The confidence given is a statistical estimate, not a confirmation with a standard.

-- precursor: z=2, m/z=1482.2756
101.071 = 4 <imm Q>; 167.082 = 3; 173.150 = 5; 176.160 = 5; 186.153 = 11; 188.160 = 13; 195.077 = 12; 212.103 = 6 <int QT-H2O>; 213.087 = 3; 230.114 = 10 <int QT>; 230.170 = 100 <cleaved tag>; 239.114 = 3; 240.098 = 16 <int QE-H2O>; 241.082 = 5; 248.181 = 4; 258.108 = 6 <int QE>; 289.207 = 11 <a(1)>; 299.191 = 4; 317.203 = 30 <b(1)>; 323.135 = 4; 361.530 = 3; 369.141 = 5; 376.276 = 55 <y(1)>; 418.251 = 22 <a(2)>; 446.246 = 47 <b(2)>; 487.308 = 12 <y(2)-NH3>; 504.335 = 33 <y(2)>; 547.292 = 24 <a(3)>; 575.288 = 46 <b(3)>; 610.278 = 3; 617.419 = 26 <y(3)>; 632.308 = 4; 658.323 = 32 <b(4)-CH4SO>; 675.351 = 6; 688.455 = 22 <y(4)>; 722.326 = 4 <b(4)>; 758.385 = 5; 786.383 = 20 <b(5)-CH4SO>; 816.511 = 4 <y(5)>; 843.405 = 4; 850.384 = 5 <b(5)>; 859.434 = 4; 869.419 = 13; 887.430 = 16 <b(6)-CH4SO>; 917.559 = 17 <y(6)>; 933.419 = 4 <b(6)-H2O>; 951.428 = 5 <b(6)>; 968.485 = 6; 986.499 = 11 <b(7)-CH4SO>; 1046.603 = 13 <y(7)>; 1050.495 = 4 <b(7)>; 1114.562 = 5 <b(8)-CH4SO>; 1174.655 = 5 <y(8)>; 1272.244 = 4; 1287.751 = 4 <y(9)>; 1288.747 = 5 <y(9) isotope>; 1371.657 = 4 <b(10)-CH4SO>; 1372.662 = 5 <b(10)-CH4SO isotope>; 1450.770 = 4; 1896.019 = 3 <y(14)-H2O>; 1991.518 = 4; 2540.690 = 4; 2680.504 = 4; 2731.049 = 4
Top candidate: (+229.16)-SEEM(+15.99)QTVQQEQILQETQALQK(+229.16) (confidence 0.99)
Formula: C119[13C]8H213N31[15N]2O45S | Calculated monoisotopic mass: 2962.5323 Da | Error: +1.5 ppm | Backbone bonds with an ion: 16 of 20 | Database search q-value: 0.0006 | From protein: Plectin (Plec, Q9QXS1) | Position in protein: 2618-2638 | Measured neutral mass: 2962.537 Da | Order not fixed by the main ion series: Q8-I12

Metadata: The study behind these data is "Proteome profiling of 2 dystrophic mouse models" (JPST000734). The material is from Mus musculus. Digestion enzyme: trypsin. Instrument: Q Exactive, HCD.